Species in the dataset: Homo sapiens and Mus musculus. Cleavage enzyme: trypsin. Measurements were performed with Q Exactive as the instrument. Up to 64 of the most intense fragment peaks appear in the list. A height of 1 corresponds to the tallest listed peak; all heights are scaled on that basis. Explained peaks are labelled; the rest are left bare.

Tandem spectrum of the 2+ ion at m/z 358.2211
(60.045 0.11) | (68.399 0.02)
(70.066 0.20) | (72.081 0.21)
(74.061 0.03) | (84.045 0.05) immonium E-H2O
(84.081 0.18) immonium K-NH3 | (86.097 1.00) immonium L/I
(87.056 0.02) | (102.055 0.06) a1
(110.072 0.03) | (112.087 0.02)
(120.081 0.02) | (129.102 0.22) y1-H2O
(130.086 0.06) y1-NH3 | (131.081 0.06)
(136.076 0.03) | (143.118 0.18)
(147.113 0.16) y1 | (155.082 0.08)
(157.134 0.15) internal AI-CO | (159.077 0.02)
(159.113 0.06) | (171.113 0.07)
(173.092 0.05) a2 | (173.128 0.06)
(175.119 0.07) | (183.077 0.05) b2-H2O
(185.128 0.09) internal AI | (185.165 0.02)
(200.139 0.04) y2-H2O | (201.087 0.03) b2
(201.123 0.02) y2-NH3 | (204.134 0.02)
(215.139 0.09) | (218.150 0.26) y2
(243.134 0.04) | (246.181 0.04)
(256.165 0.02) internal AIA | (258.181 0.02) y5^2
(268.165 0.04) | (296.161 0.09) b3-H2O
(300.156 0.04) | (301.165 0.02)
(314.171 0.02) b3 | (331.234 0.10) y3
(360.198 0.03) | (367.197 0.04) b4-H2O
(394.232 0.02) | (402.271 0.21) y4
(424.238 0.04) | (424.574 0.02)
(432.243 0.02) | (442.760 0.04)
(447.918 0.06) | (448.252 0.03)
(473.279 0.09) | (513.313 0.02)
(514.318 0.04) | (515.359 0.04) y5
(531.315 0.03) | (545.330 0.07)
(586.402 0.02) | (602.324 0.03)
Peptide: EAIAIAK - near certain
Modifications: none
Elemental formula: C32H58N8O10
Theoretical neutral mass: 714.4276 Da
Share of listed intensity explained: 58%
Bonds covered: 5 of 6
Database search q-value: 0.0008
Taxon: Homo sapiens
Residues the ladder does not order: E1-A2